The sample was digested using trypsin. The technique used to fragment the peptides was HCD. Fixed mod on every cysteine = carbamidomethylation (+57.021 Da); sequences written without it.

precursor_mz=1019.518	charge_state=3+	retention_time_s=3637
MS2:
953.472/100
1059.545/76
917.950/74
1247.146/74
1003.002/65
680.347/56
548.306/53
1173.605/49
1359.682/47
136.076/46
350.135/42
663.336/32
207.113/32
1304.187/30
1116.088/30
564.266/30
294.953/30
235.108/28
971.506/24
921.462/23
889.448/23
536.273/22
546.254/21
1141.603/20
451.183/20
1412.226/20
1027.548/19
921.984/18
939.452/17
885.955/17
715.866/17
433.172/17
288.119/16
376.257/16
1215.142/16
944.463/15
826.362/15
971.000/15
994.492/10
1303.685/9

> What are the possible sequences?
YADTLFDILVAGSM(ox)LAPGGTRIDDGDKTK (secure, 99%)

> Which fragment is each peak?
- Y immonium, 136.08
- a2, 207.11
- b2, 235.11
- ADT internal, 288.12
- b3, 350.14
- y3, 376.26
- b4-H2O, 433.17
- b4, 451.18
- a5, 536.27
- b5-H2O, 546.25
- y5, 548.31
- b5, 564.27
- y6, 663.34
- y13^2, 680.35
- y14^2, 715.87
- b7, 826.36
- y18-CH4SO^2, 885.96
- y17^2, 889.45
- y18^2, 917.95
- b8, 939.45
- y19-H2O^2, 944.46
- y19^2, 953.47
- y20-NH3^2, 994.49
- y20^2, 1003.00
- y21-CH4SO^2, 1027.55
- y21^2, 1059.55
- y22^2, 1116.09
- y23-CH4SO^2, 1141.60
- y23^2, 1173.61
- y24-CH4SO^2, 1215.14
- y24^2, 1247.15
- y25^2, 1303.69
- y13, 1359.68

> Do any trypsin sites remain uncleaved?
2, on the C-terminal side of R21 and K27.

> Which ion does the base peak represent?
What appears at m/z 953.472 is y19^2, namely the last 19 residues (AGSMLAPGGTRIDDGDKTK), charge 2+.

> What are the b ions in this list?
b2, b3, b4, b5, b7 and b8.

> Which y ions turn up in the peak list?
y3, y5, y6, y13, y14, y17, y18, y19, y20, y21, y22, y23, y24 and y25.